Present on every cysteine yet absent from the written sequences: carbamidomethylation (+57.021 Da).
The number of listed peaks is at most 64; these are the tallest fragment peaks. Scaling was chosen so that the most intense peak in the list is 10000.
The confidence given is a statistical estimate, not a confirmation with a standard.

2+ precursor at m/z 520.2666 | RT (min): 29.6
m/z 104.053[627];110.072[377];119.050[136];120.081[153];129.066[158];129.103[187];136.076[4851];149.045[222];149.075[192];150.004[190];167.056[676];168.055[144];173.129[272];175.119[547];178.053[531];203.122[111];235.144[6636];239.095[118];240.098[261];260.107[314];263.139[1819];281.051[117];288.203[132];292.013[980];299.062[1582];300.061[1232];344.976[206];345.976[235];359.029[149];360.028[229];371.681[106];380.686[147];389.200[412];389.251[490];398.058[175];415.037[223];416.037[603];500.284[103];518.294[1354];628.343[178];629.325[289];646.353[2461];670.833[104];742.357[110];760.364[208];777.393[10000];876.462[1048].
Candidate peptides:
1) YVMQETIR (99%)
Formula: C45H74N12O14S | Mass error: +1.8 ppm | Explained intensity: 76% | Stretches of unproven order: none
Fragment matches: y_1 at 175.119 | y_2 at 288.203 | y_3 at 389.251 | y_4 at 518.294 | y_5 at 646.353 | y_6 at 777.393 | y_6^2+ at 389.200 | y_7 at 876.462 | b_2 at 263.139 | y_4-H2O at 500.284 | y_5-H2O at 628.343 | y_5-NH3 at 629.325 | y_6-NH3 at 760.364 | y_6-NH3^2+ at 380.686 | a_2 at 235.144 | int(MQ) at 260.107 | imm. M at 104.053 | imm. Y at 136.076

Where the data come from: The sample was prepared from Homo sapiens. Proteolysis: trypsin. Method used for fragmentation: HCD.